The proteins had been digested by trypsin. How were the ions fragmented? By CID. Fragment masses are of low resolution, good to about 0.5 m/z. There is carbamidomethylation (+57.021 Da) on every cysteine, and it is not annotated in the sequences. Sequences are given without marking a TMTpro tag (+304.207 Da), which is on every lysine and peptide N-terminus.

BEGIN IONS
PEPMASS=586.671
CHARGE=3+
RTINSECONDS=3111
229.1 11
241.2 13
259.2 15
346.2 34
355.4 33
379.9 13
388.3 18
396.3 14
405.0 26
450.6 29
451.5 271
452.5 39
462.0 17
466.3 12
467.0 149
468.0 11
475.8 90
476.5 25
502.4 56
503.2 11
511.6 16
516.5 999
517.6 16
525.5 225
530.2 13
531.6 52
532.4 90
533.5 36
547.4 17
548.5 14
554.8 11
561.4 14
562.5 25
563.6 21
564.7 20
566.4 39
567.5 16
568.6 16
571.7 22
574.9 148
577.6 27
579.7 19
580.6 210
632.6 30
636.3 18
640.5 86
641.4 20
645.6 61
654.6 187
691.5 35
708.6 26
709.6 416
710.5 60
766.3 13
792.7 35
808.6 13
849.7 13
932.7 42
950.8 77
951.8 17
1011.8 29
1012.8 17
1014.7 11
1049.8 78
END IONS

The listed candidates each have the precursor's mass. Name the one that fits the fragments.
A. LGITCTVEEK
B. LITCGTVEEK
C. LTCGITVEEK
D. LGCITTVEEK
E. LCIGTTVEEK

B, LITCGTVEEK. The counts of b and y ions that match are 10 for A, 13 for B, 10 for C, 11 for D and 10 for E.

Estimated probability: 0.99
Annotation: {"451.5": "y1 +K", "580.6": "y2 +E", "709.6": "y3 +E", "355.4": "y3^2", "405.0": "y4^2 +V", "531.6": "b2 +LI", "632.6": "b3 +T", "792.7": "b4 +C", "849.7": "b5 +G", "950.8": "b6 +T", "1049.8": "b7 +V", "525.5": "b7^2", "654.6": "b9^2 +EE", "562.5": "y2-H2O", "691.5": "y3-H2O", "932.7": "b6-H2O", "467.0": "b6-H2O^2", "516.5": "b7-H2O^2", "645.6": "b9-H2O^2", "475.8": "b6^2 or y6-NH3^2", "452.5": "y1 iso1", "710.5": "y3 iso1", "951.8": "b6 iso1"}